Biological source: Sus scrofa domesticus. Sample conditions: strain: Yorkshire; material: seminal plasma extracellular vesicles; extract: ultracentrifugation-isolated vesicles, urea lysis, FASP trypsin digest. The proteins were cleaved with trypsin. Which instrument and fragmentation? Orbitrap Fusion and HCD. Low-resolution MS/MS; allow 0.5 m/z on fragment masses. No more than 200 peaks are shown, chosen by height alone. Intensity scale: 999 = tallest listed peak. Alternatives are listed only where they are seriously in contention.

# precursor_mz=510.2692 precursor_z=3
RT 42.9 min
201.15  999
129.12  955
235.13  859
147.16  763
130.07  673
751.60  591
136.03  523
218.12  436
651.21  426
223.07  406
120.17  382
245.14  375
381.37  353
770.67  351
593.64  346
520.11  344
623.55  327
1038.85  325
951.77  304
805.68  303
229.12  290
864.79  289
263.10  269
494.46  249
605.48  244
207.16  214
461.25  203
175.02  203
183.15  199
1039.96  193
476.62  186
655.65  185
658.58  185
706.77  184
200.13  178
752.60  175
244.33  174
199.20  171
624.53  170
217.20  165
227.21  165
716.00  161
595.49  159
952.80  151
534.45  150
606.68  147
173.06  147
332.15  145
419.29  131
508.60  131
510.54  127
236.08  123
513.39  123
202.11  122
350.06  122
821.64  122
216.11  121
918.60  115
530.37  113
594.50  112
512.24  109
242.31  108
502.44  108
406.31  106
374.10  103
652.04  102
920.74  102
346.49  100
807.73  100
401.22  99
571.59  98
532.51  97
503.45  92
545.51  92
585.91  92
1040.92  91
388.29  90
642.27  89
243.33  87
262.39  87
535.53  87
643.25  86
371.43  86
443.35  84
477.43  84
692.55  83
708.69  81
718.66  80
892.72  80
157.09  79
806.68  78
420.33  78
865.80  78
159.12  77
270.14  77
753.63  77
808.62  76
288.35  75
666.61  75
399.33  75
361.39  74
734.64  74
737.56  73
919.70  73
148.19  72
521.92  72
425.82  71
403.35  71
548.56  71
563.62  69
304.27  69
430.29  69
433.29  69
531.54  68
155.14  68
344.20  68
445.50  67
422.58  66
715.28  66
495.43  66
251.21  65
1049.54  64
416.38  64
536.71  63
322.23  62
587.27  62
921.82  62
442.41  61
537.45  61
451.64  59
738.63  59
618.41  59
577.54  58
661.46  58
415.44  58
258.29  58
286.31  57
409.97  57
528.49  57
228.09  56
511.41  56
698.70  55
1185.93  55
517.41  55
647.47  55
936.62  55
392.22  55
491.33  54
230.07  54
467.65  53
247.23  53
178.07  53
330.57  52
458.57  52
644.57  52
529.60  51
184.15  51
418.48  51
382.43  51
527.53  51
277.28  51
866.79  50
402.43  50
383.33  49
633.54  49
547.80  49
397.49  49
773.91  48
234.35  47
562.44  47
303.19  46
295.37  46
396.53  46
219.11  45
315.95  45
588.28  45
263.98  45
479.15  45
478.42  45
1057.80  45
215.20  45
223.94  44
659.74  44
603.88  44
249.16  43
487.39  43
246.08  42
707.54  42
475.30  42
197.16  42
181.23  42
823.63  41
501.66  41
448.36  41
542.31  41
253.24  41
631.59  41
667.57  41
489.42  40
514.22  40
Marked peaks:
- y1, 147.16
- y2, 218.12
- y3, 381.37
- y4, 494.46
- y5, 623.55
- y6, 751.60
- y7, 864.79
- y8, 951.77
- y8++, 476.62
- y9, 1038.85
- y9++, 520.11
- y10++, 593.64
- y11++, 651.21
- b2, 229.12
- b3, 344.20
- b4, 491.33
- y1-H2O, 129.12
- y5-H2O, 605.48
- a2, 201.15
- imm(F), 120.17
- imm(Y), 136.03
- y3 M+1, 382.43
- y4 M+1, 495.43
- y5 M+1, 624.53
- y6 M+1, 752.60
- y7 M+1, 865.80
- y8 M+1, 952.80
- y9 M+1, 1039.96
Likeliest peptide: VEDFSSIKELYAK
Confidence: high, 99%
Chemical formula: C70H109N15O23
Cleavages seen: 11 of 12
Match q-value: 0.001
Measured neutral mass: 1527.786 Da
Order taken from the database: V1-E2